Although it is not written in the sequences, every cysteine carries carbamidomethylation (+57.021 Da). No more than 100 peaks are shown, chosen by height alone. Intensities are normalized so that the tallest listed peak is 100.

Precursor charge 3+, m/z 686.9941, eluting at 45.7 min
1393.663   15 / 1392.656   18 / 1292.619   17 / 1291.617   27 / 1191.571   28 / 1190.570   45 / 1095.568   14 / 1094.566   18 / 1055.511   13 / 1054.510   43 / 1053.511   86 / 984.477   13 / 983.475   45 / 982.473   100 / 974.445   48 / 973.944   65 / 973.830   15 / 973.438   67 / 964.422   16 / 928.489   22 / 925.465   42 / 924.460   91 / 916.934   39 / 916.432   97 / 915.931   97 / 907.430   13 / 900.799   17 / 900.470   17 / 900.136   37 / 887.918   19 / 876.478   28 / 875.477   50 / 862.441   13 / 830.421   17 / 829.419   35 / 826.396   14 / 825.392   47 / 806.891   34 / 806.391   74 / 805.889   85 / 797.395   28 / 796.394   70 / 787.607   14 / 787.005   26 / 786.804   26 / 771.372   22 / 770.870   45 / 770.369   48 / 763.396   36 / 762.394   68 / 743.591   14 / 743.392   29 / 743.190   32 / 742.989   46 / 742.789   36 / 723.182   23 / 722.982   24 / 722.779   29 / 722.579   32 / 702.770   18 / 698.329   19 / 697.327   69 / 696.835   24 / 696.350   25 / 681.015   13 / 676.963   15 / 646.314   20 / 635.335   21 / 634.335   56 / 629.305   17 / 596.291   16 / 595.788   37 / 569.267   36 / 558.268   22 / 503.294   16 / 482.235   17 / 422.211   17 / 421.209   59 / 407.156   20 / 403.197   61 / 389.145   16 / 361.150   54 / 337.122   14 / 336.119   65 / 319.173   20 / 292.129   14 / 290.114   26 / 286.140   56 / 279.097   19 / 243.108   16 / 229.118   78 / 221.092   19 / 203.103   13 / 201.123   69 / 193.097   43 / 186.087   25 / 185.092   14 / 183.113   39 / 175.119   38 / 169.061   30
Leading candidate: LDGYAFTTHAWVQSYGSR 99%
Modified residues: none | Formula: C94H131N25O28 | Calculated monoisotopic mass: 2057.9595 Da | Backbone bonds with an ion: 16 of 17 | Stretches of unproven order: G16-S17
Peak identities: y8 = 982.473 | y16²⁺ iso1 = 916.432 | y16²⁺ = 915.931 | y9 = 1053.511 | y14²⁺ = 805.889 | b2 = 229.118 | y14²⁺ iso1 = 806.391 | y7 = 796.394 | a2 = 201.123 | y6 = 697.327 | y17²⁺ = 973.438 | y17²⁺ iso1 = 973.944 | internal-DGY = 336.119 | internal-AFTT = 421.209 | b3 = 286.140 | y17²⁺ iso2 = 974.445 | y13²⁺ = 770.369 | y13²⁺ iso1 = 770.870 | y10 = 1190.570 | y8 iso1 = 983.475 | internal-GY-CO = 193.097 | y9 iso1 = 1054.510 | y16²⁺ iso2 = 916.934 | y1 = 175.119 | y10²⁺ = 595.788 | y5 = 569.267 | y14²⁺ iso2 = 806.891 | y7 iso1 = 797.395 | y10 iso1 = 1191.571 | y11 = 1291.617 | y12²⁺ = 696.835 | y13²⁺ iso2 = 771.372 | y11²⁺ = 646.314 | internal-DGYA = 407.156 | y3 = 319.173 | internal-GY = 221.092 | y6 iso1 = 698.329 | y12 = 1392.656 | y4 = 482.235 | internal-AFTT iso1 = 422.211 | y11 iso1 = 1292.619 | y10²⁺ iso1 = 596.291 | y12 iso1 = 1393.663 | internal-GYA = 292.129 | internal-DGY iso1 = 337.122 | internal-TT-H2O = 185.092 | internal-TT = 203.103 | y9 iso2 = 1055.511 | y8 iso2 = 984.477

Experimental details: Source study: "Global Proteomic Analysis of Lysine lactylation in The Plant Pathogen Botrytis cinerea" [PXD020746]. Recorded for this sample: organism: Botrytis cinerea; strain: B05.10; material: mycelium; genotype: wild type; medium: YEPD; extract: anti-lactyllysine enriched tryptic peptides. The digesting enzyme was trypsin. Run on Q Exactive HF, fragmented with HCD.